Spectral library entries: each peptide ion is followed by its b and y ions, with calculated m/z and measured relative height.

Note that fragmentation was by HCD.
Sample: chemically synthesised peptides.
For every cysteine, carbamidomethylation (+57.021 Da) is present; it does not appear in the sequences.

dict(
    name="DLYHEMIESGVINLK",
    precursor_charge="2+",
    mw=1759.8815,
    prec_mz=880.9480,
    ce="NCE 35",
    ms2={
    147.113: (619, "y1"),
    229.118: (230, "b2"),
    260.197: (589, "y2"),
    374.240: (869, "y3"),
    392.182: (50, "b3"),
    487.324: (460, "y4"),
    516.229: (30, "b8²⁺"),
    529.241: (609, "b4"),
    586.392: (50, "y5"),
    637.790: (30, "b11²⁺"),
    643.414: (130, "y6"),
    658.283: (999, "b5"),
    685.361: (460, "y12²⁺"),
    694.332: (30, "b12²⁺"),
    730.446: (310, "y7"),
    766.893: (90, "y13²⁺"),
    789.324: (569, "b6"),
    823.435: (30, "y14²⁺"),
    859.488: (300, "y8"),
    902.408: (330, "b7"),
    972.572: (240, "y9"),
    1031.450: (200, "b8"),
    1103.613: (370, "y10"),
    1118.482: (100, "b9"),
    1175.504: (240, "b10"),
    1232.656: (300, "y11"),
    1274.572: (220, "b11"),
    1369.714: (90, "y12"),
    1387.656: (40, "b12")
}
)

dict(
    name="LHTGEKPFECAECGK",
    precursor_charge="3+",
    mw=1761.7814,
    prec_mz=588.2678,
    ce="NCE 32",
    ms2={
    147.113: (320, "y1"),
    204.134: (200, "y2"),
    251.150: (999, "b2"),
    352.198: (90, "b3"),
    364.165: (250, "y3"),
    493.208: (100, "y4"),
    538.262: (70, "b5"),
    549.223: (230, "y9²⁺"),
    564.245: (130, "y5"),
    600.279: (30, "b10²⁺"),
    613.271: (160, "y10²⁺"),
    666.357: (30, "b6"),
    700.319: (40, "b12²⁺"),
    706.303: (230, "y12²⁺"),
    724.275: (210, "y6"),
    756.827: (829, "y13²⁺"),
    808.845: (30, "b14²⁺"),
    825.356: (110, "y14²⁺"),
    853.318: (180, "y7"),
    1097.439: (589, "y9"),
    1225.534: (30, "y10")
}
)

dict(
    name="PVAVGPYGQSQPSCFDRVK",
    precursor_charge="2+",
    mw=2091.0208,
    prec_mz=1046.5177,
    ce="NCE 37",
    ms2={
    147.113: (20, "y1"),
    197.128: (619, "b2"),
    268.166: (999, "b3"),
    367.234: (80, "b4"),
    402.282: (300, "y3"),
    424.255: (30, "b5"),
    517.309: (40, "y4"),
    664.378: (50, "y5"),
    704.836: (20, "y12²⁺"),
    786.367: (10, "y13²⁺"),
    824.408: (40, "y6"),
    834.894: (40, "y14²⁺"),
    863.404: (70, "y15²⁺"),
    911.440: (40, "y7"),
    912.939: (20, "y16²⁺"),
    948.457: (20, "y17²⁺"),
    1008.493: (460, "y8"),
    1136.552: (70, "y9"),
    1223.584: (180, "y10"),
    1351.642: (50, "y11"),
    1408.664: (150, "y12"),
    1571.727: (40, "y13"),
    1668.780: (120, "y14"),
    1725.801: (230, "y15"),
    1824.870: (40, "y16"),
    1895.907: (20, "y17")
}
)

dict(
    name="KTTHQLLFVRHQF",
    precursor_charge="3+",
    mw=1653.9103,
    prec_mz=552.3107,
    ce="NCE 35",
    ms2={
    166.086: (666, "y1"),
    234.632: (143, "b4²⁺"),
    298.661: (405, "b5²⁺"),
    343.690: (71, "y5²⁺"),
    355.203: (143, "b6²⁺"),
    411.745: (119, "b7²⁺"),
    417.224: (119, "y6²⁺"),
    431.204: (95, "y3"),
    468.257: (214, "b4"),
    485.279: (71, "b8²⁺"),
    587.305: (214, "y4"),
    596.315: (214, "b5"),
    612.864: (119, "b10²⁺"),
    662.867: (333, "y10²⁺"),
    681.394: (214, "b11²⁺"),
    686.373: (523, "y5"),
    709.399: (190, "b6"),
    713.391: (143, "y11²⁺"),
    763.915: (262, "y12²⁺"),
    833.442: (999, "y6"),
    946.526: (642, "y7"),
    1059.610: (309, "y8"),
    1187.668: (238, "y9")
}
)